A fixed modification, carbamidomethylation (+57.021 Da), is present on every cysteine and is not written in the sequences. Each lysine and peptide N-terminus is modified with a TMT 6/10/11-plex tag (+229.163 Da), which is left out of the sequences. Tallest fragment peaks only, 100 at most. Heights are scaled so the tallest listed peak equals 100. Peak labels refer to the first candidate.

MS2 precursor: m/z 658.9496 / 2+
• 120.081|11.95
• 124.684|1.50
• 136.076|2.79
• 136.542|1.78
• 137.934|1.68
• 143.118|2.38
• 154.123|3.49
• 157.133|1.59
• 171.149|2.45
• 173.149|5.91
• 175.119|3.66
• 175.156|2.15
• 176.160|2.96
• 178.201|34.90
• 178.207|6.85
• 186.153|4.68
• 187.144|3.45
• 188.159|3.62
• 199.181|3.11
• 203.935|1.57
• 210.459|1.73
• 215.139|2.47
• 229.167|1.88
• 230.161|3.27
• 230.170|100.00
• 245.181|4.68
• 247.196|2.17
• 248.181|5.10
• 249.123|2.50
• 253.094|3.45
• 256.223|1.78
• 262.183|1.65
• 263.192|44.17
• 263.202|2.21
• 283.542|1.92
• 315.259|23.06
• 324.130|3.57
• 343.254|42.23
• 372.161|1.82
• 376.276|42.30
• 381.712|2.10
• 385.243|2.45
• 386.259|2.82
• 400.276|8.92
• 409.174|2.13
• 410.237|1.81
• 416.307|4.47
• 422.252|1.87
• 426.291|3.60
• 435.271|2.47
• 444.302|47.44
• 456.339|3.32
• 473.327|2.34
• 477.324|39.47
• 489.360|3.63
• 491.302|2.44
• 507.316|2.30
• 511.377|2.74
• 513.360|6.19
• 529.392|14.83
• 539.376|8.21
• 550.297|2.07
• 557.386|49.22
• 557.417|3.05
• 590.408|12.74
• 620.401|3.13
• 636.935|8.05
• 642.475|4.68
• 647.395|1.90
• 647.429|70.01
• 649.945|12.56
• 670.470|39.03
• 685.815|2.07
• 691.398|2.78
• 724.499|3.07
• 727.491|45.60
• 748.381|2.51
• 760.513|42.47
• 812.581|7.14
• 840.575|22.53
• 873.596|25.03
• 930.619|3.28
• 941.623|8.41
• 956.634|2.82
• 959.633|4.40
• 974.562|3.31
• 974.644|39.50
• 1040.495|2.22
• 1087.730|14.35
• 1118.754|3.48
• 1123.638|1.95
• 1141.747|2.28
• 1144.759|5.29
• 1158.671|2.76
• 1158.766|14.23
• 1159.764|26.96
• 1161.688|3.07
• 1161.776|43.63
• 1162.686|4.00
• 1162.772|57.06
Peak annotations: 187.14 internal TL-CO; 215.14 internal TL; 230.17 tag ion; 315.26 a1; 343.25 b1; 376.28 y1; 385.24 internal TLLG; 416.31 a2; 426.29 b2-H2O; 444.30 b2; 477.32 y2; 529.39 a3; 539.38 b3-H2O; 557.39 b3; 590.41 y3; 642.48 a4; 647.43 y4; 649.95 p-H2O 2+; 670.47 b4; 727.49 b5; 760.51 y5; 812.58 a6; 840.58 b6; 873.60 y6; 941.62 b7; 956.63 y7-H2O; 974.64 y7
Rank 1: LTLLGITK
Posterior probability: 99%
Modified residues: only the fixed ones
Theoretical neutral mass: 1315.8845 Da
Precursor mass error: +0.1 ppm
Bond coverage: 7 of 7
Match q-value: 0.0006
Source protein: Solute carrier organic anion transporter family member 1B2 (Slco1b2, Q9JJL3)
Organism: Mus musculus
Neutral mass: 1315.885 Da
Order not shown by the fragments: none

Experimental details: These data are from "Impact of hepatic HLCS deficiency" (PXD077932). Sample species: Mus musculus. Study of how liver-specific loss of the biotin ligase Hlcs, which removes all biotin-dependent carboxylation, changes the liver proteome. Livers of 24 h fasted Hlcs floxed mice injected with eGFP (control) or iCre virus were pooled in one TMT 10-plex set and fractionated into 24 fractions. Sample conditions: run type: fraction series; material: liver; genotype: Hlcs floxed; time: 24 h fasted; tmt mix: eGFP-injected control and iCre-injected Hlcs liver knockout; fraction: 23. The digestion used trypsin. Note that the data were acquired on Orbitrap Fusion Lumos with HCD fragmentation.